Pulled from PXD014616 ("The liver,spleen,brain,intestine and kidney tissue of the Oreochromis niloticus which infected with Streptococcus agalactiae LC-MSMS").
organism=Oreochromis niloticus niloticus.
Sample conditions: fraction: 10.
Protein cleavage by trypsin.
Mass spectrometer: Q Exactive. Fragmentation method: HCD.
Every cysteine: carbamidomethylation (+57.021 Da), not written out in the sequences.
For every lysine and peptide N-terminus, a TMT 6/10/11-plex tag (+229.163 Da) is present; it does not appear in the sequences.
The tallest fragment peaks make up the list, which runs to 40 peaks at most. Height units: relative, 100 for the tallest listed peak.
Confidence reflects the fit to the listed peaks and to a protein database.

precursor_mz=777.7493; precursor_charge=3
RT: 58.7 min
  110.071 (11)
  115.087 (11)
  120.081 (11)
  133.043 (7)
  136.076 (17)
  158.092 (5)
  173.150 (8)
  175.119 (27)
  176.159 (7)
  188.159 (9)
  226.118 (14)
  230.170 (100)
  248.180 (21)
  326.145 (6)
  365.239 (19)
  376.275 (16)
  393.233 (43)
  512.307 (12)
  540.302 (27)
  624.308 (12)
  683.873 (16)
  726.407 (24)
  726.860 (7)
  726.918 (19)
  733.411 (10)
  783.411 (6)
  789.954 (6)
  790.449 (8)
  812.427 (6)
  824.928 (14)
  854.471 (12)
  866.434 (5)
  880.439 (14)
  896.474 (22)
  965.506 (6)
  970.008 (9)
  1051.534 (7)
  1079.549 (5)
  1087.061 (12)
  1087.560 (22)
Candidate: YFPAGDKEVIEYTGQR, probability 99%
Modifications: only the fixed ones
Theoretical neutral mass: 2330.2312 Da
Mass error: -2.2 ppm
Protein match: Protein disulfide-isomerase (pdia2, A0A669BXF7)
Position in protein: 485-500
Precursor neutral mass: 2330.226 Da
Order taken from the database: P3-A4, G5-D6, K7-E8, Y12-Q15
Labelled peaks: 175.119 y1; 624.308 y5; 866.434 y7; 965.506 y8; 726.407 y10²⁺; 812.427 y12²⁺; 896.474 y14²⁺; 970.008 y15²⁺; 393.233 b1; 540.302 b2; 880.439 b6; 683.873 b8²⁺; 733.411 b9²⁺; 789.954 b10²⁺; 854.471 b11²⁺; 158.092 y1-NH3; 365.239 a1; 512.307 a2; 226.118 internal PAG; 120.081 F immonium; 136.076 Y immonium; 230.170 cleaved tag; 790.449 b10²⁺+i